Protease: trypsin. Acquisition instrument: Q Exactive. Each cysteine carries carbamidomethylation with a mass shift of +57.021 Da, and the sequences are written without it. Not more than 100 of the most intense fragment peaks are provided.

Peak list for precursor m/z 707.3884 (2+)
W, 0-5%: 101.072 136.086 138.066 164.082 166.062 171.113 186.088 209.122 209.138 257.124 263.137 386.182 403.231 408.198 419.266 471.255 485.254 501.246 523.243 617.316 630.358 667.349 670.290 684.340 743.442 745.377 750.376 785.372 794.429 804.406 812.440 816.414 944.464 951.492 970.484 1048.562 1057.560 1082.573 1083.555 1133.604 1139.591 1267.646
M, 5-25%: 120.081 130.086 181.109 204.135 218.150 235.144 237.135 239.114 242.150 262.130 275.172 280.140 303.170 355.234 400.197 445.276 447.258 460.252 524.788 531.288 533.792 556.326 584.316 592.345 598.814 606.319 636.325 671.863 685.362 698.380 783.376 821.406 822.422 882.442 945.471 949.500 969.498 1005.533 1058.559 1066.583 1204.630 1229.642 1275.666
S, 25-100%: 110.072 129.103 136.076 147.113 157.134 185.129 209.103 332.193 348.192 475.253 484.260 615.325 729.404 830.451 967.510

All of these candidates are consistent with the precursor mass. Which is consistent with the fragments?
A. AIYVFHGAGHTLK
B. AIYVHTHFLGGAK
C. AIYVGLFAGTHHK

Choice B, AIYVHTHFLGGAK.

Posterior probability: 0.99
Explained peaks: 147.113 = y1, 218.150 = y2, 275.172 = y3, 332.193 = y4, 445.276 = y5, 592.345 = y6, 729.404 = y7, 830.451 = y8, 967.510 = y9, 484.260 = y9^2, 1066.583 = y10, 533.792 = y10^2, 1229.642 = y11, 615.325 = y11^2, 671.863 = y12^2, 185.129 = b2, 348.192 = b3, 447.258 = b4, 584.316 = b5, 685.362 = b6, 822.422 = b7, 969.498 = b8, 485.254 = b8^2, 1082.573 = b9, 1139.591 = b10, 598.814 = b11^2, 1267.646 = b12, 129.103 = y1-H2O, 130.086 = y1-NH3, 812.440 = y8-H2O, 949.500 = y9-H2O, 475.253 = y9-H2O^2, 1048.562 = y10-H2O, 524.788 = y10-H2O^2, 606.319 = y11-H2O^2, 951.492 = b8-H2O, 157.134 = a2, 419.266 = a4, 556.326 = a5, 794.429 = a7, 698.380 = prec-H2O^2, 171.113 = internal-LG, 186.088 = internal-GGA, 209.138 = internal-VH-CO, 235.144 = internal-YV-CO, 237.135 = internal-VH, 239.114 = internal-HT, 263.137 = internal-YV, 386.182 = internal-THF, 400.197 = internal-YVH, 501.246 = internal-YVHT, 523.243 = internal-HTHF, 110.072 = immonium H, 120.081 = immonium F, 136.076 = immonium Y
Probably co-isolated: HAAQFDLVAGQAGK/2 at m/z 706.87, with 204.135 = y2, 209.103 = b2, 280.140 = b3, 403.231 = y4, 408.198 = b4, 460.252 = y5, 531.288 = y6, 630.358 = y7, 670.290 = b6, 743.442 = y8, 783.376 = b7, 882.442 = b8, 1005.533 = y10, 1204.630 = y12, 1275.666 = y13